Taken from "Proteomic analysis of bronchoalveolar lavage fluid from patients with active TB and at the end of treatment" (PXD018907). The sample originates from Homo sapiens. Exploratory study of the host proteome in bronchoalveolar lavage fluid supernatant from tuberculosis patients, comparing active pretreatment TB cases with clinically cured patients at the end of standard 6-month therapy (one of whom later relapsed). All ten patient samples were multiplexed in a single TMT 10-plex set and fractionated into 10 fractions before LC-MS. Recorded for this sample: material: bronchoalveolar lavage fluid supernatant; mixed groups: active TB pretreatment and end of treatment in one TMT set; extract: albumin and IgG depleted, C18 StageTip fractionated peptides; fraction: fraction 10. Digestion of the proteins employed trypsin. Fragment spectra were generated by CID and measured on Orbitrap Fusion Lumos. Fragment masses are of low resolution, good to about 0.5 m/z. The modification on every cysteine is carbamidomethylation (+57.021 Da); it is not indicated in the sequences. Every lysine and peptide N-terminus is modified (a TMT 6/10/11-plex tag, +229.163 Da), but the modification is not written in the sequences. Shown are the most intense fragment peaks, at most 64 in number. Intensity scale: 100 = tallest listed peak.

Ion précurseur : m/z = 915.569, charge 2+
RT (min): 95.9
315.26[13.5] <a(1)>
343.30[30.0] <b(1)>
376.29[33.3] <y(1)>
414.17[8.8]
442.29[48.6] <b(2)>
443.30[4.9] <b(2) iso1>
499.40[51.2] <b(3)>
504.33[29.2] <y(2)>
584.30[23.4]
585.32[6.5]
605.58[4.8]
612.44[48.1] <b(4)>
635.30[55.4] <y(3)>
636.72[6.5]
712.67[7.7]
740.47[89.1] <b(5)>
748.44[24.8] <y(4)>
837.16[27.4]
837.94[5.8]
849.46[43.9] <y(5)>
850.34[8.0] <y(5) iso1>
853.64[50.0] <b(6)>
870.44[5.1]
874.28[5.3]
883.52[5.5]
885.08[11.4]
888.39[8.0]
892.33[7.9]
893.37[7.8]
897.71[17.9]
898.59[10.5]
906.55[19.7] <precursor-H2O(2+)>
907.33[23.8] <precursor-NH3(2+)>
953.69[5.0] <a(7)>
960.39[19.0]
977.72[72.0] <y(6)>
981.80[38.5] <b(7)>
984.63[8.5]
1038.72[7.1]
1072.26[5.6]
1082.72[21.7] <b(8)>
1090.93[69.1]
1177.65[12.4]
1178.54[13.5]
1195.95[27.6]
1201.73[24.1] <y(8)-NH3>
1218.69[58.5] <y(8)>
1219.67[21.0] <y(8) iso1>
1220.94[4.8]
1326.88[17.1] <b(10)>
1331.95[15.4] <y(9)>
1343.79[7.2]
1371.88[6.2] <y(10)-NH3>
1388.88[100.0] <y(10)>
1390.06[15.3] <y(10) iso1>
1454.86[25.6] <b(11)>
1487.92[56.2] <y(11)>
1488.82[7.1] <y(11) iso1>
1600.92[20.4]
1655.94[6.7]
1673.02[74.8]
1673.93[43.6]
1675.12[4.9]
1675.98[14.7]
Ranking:
  LVGIQIQTLMQK 0.99
Modifications: only the fixed ones | Elemental formula: C77[13C]8H150N18[15N]2O21S | Monoisotopic mass: 1829.1214 Da | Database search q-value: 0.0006 | From protein: Transcobalamin-1 (TCN1, P20061) | Residues: 63-74 | Taxon: Homo sapiens | Precursor neutral mass: 1829.123 Da